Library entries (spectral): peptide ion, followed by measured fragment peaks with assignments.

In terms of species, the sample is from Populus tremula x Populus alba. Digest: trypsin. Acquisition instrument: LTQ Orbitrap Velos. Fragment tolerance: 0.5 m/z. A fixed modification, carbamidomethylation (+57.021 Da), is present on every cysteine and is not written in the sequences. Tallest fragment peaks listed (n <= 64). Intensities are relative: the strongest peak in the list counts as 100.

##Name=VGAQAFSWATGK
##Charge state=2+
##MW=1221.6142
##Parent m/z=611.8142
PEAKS
200.1 = 2 [a3]
204.1 = 4 [y2]
221.1 = 5
222.1 = 3
228.1 = 5 [b3]
245.2 = 2
267.0 = 11
268.0 = 9
269.0 = 6
281.0 = 8
282.0 = 6
283.1 = 5
305.2 = 10 [y3]
339.2 = 7 [b4-NH3]
355.1 = 73
356.1 = 100 [b4]
357.1 = 48
371.1 = 5
376.2 = 11 [y4]
382.3 = 5
409.3 = 3 [b5-H2O]
410.2 = 4 [b5-NH3]
427.3 = 11 [b5]
428.2 = 3 [b5 M+1]
475.3 = 2
489.4 = 7
490.1 = 4
496.3 = 3
498.5 = 6 [y9++]
527.1 = 4
534.1 = 7
557.5 = 5 [b6-NH3]
562.4 = 14 [y5]
574.5 = 8 [b6]
593.7 = 7
594.5 = 7
602.7 = 23 [parent-H2O++]
603.4 = 9
643.5 = 3 [b7-H2O]
649.5 = 34 [y6]
650.4 = 11 [y6 M+1]
696.5 = 4
749.6 = 3
752.8 = 7
778.6 = 2 [y7-H2O]
796.5 = 67 [y7]
797.6 = 25 [y7 M+1]
830.6 = 2 [b8-NH3]
847.6 = 3 [b8]
867.6 = 45 [y8]
868.6 = 22 [y8 M+1]
890.7 = 2
900.6 = 2 [b9-H2O]
901.6 = 3 [b9-NH3]
918.6 = 6 [b9]
919.6 = 4 [b9 M+1]
995.6 = 8 [y9]
996.6 = 4 [y9 M+1]
1001.6 = 4 [b10-H2O]
1002.6 = 3
1019.7 = 2 [b10]
1067.7 = 2
1123.8 = 7 [y11]
1124.7 = 4 [y11 M+1]
Est. probability: 99%

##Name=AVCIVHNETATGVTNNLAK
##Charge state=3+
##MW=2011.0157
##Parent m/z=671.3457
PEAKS
290.2 = 3
331.2 = 8 [y3 or b3]
338.2 = 4
340.2 = 3
344.1 = 4
368.2 = 7
397.2 = 7
400.2 = 5
443.2 = 12
450.6 = 11
454.2 = 6
458.6 = 6
459.3 = 26 [y9++]
504.7 = 7
513.4 = 13
539.4 = 21 [b10-H2O++]
548.3 = 20 [b10++]
549.1 = 12
559.3 = 26 [y5]
590.1 = 21
598.9 = 46 [b11++]
609.0 = 33
618.2 = 74 [b12-H2O++]
650.8 = 30
654.4 = 43
659.6 = 90
660.4 = 100 [y6]
661.4 = 43 [y6 M+1]
662.6 = 26
719.3 = 14
726.7 = 11
727.7 = 42 [b14++]
728.7 = 13
759.6 = 27 [y7]
760.6 = 15 [y7 M+1]
776.0 = 18
785.5 = 17
816.5 = 44 [y8]
817.5 = 32
818.6 = 12
832.7 = 16 [y16-H2O++ or b16-H2O++]
841.7 = 12 [y16++ or b16++]
898.3 = 43 [b17++]
899.3 = 17
900.5 = 23 [y9-NH3]
912.7 = 34
917.6 = 20 [y9]
924.8 = 24
933.6 = 34 [b18++]
934.7 = 33
1009.6 = 5
1014.8 = 4
1024.8 = 5
1025.6 = 6
1026.7 = 4
1051.5 = 4
1095.7 = 16 [b10]
1096.6 = 11 [b10 M+1]
1097.6 = 6
1156.6 = 3
1162.9 = 6
1196.7 = 3 [b11]
1255.7 = 3
1493.9 = 3
Est. probability: 99%

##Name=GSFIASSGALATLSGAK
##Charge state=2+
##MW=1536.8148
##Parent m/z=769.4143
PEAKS
274.2 = 12 [b3-H2O]
275.2 = 11
362.3 = 20 [y4]
405.3 = 9 [b4]
448.3 = 11 [a5]
458.3 = 10 [b5-H2O or y5-NH3]
475.4 = 16 [y5]
476.3 = 14
517.5 = 11
519.7 = 10
523.5 = 9
543.0 = 10
545.4 = 13 [b6-H2O]
558.4 = 19 [y6-H2O or y13-H2O++]
576.4 = 73 [y6]
615.5 = 19
632.5 = 19 [b7-H2O]
633.6 = 17
647.4 = 71 [y7]
648.4 = 19 [y7 M+1]
650.6 = 18 [b7]
664.6 = 19
697.1 = 24
705.7 = 29
710.1 = 23
720.6 = 47
724.2 = 37
731.6 = 43
732.9 = 42
742.3 = 34
793.8 = 9
815.3 = 11
829.4 = 10
831.7 = 23 [y9]
832.5 = 13 [y9 M+1]
855.7 = 12
873.6 = 23 [b10-H2O]
888.6 = 100 [y10]
889.8 = 44 [y10 M+1]
891.4 = 23 [b10]
916.0 = 12
944.7 = 15 [b11-H2O]
945.7 = 8 [b11-H2O M+1]
957.5 = 13
962.7 = 26 [b11]
963.7 = 11 [b11 M+1]
975.8 = 27 [y11]
976.7 = 12 [y11 M+1]
1008.9 = 11
1026.7 = 19
1027.7 = 11
1044.9 = 12
1045.7 = 10
1062.7 = 83 [y12]
1063.8 = 49
1115.8 = 14
1121.2 = 8
1133.8 = 82 [y13]
1134.8 = 22 [y13 M+1]
1158.8 = 16 [b13-H2O]
1176.8 = 10 [b13]
1177.8 = 8 [b13 M+1]
1263.9 = 17 [b14]
1264.8 = 19
Est. probability: 99%

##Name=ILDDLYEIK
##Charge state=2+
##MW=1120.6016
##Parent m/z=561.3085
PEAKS
159.1 = 2
175.1 = 4
199.1 = 12 [a2]
200.2 = 5
202.1 = 3
227.1 = 19 [b2]
228.2 = 3
260.3 = 3 [y2]
299.1 = 2
342.2 = 3 [b3]
345.3 = 11
349.9 = 2
385.3 = 3
389.3 = 6 [y3]
390.3 = 3
442.2 = 7
445.4 = 5
454.2 = 6
457.4 = 8 [b4]
459.3 = 26
460.3 = 15
461.4 = 6
543.5 = 36
544.5 = 42
545.4 = 13
551.1 = 43
552.5 = 63
553.4 = 58
572.4 = 15
573.4 = 10
629.7 = 5
636.4 = 9
637.4 = 5
664.3 = 25
665.4 = 11
670.5 = 5
672.0 = 46
672.9 = 13
710.3 = 16
712.7 = 7
733.2 = 7
734.5 = 4
735.7 = 11
778.5 = 6
779.5 = 4
780.5 = 6 [y6]
781.5 = 4 [y6 M+1]
787.1 = 3
835.6 = 5
855.5 = 4
862.6 = 5 [b7]
878.7 = 5
888.4 = 4
895.5 = 100 [y7]
896.5 = 45 [y7 M+1]
897.6 = 13
948.6 = 6
949.6 = 3
950.6 = 3
975.6 = 6 [b8]
976.6 = 2 [b8 M+1]
1008.6 = 10 [y8]
1009.6 = 5 [y8 M+1]
1014.7 = 2
Est. probability: 99%

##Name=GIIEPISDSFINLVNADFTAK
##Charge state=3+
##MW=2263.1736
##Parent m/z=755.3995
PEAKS
243.1 = 4
284.2 = 4 [b3]
384.0 = 4 [y7++]
413.3 = 21 [b4]
466.3 = 7 [y4]
490.4 = 5
521.3 = 4 [b10-H2O++]
546.5 = 8
547.6 = 4
575.4 = 5
579.6 = 5
581.3 = 15 [y5]
585.1 = 6
587.1 = 5 [b11++]
611.0 = 12
623.5 = 21 [b6]
634.3 = 8 [y6-H2O]
644.0 = 16 [b12++]
652.4 = 17 [y6]
693.0 = 29
700.6 = 56 [b13++]
711.7 = 20
717.5 = 47
719.5 = 30
737.3 = 94
738.2 = 53
746.0 = 24
766.4 = 74 [y7]
767.5 = 21 [y7 M+1]
821.4 = 10 [y15++]
841.8 = 12
842.7 = 24 [b16++]
848.5 = 7 [y8-NH3]
865.5 = 65 [y8]
866.6 = 20 [y8 M+1]
898.6 = 16
899.8 = 10
917.8 = 26
918.6 = 10
926.7 = 100 [y17++]
927.6 = 13
930.7 = 8
973.3 = 8
979.8 = 8
982.8 = 10
987.7 = 11
988.7 = 7
991.0 = 17 [y18++]
991.8 = 18
1039.1 = 15
1047.9 = 14 [y19++]
1059.8 = 12 [b20++]
1067.2 = 8
1086.8 = 11
1092.7 = 15 [y10]
1116.8 = 5
1172.8 = 10
1173.8 = 7
1215.9 = 5
1286.8 = 22 [b12]
1287.9 = 7 [b12 M+1]
1321.7 = 4
1399.9 = 8 [b13]
1498.9 = 4 [b14]
Est. probability: 99%